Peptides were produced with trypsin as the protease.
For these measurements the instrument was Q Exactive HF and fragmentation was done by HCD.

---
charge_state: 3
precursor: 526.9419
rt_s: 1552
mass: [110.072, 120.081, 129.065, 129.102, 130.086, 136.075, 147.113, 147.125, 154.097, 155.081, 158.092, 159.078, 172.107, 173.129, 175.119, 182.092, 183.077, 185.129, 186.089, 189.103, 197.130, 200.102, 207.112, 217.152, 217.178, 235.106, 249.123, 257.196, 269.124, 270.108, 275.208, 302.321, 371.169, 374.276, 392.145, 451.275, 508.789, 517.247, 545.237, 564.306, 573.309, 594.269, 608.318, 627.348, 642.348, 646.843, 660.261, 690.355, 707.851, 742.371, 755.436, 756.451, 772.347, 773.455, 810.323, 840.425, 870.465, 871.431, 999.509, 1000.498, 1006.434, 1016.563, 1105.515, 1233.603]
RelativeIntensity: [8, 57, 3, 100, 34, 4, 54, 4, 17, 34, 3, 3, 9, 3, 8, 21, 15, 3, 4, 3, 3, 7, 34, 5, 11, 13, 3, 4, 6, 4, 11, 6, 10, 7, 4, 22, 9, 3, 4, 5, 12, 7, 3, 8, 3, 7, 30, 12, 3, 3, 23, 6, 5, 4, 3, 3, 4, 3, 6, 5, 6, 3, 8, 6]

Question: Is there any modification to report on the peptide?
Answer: No, none to report.

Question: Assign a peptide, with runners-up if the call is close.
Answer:
- QASFEDIREEVKK, 99%

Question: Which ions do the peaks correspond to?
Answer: 120.081 F immonium | 129.102 y1-H2O | 130.086 y1-NH3 | 147.113 y1 | 159.078 int. AS | 172.107 a2 | 182.092 b2-H2O | 183.077 b2-NH3 | 200.102 b2 | 207.112 int. SF-CO | 235.106 int. SF | 257.196 y2-H2O | 269.124 b3-H2O | 270.108 b3-NH3 | 275.208 y2 | 374.276 y3 | 392.145 int. FED | 451.275 y7^2 | 508.789 y8^2 | 545.237 b5-H2O | 564.306 y9-H2O^2 | 573.309 y9^2 | 594.269 b10-H2O^2 | 646.843 y10^2 | 660.261 b6-H2O | 690.355 y11^2 | 707.851 b12-H2O^2 | 1016.563 y8

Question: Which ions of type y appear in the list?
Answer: y1, y2, y3, y7, y8, y9, y10 and y11.